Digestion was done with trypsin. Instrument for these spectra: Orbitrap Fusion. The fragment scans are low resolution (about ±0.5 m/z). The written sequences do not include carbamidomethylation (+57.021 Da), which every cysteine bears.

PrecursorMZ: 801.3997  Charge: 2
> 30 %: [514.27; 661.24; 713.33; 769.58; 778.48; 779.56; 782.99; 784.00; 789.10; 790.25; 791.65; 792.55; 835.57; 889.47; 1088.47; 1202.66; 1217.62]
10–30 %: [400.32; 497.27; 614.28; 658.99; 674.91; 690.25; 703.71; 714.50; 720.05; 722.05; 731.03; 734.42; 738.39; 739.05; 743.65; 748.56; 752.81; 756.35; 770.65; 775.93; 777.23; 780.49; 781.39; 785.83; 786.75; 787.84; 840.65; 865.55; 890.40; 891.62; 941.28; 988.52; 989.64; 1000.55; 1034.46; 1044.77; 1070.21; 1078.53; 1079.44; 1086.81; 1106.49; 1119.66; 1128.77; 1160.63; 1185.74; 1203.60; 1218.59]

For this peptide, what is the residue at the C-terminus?
It is arginine (R).

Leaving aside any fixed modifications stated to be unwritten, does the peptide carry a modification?
No.

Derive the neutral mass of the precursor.
Evaluating 2 × (m/z − 1.00728) gives 1600.785 Da.

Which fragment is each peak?
y3 +PQR (400.32), y4 +N (514.27), y5 +F (661.24), y6 +E (790.25), y7 +V (889.47), y8 +V (988.52), y10 +GD (1160.63), y11 +G (1217.62), y12++ +V (658.99), b7 (614.28), b8 +V (713.33), b11 +VEF (1088.47), b12 +N (1202.66), y4-NH3 (497.27), b8 M+1 (714.50), y7 M+1 (890.40), y8 M+1 (989.64), b12 M+1 (1203.60), y11 M+1 (1218.59)

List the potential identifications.
GDIVGGDVVEFNPQR (99%)

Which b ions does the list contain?
b7, b8, b11 and b12.

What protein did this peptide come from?
arginase (KP509_02G109800, A0A8T2VHU3), residues 300 to 314.

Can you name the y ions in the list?
y3, y4, y5, y6, y7, y8, y10, y11 and y12.

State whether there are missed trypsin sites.
Missed cleavages: none.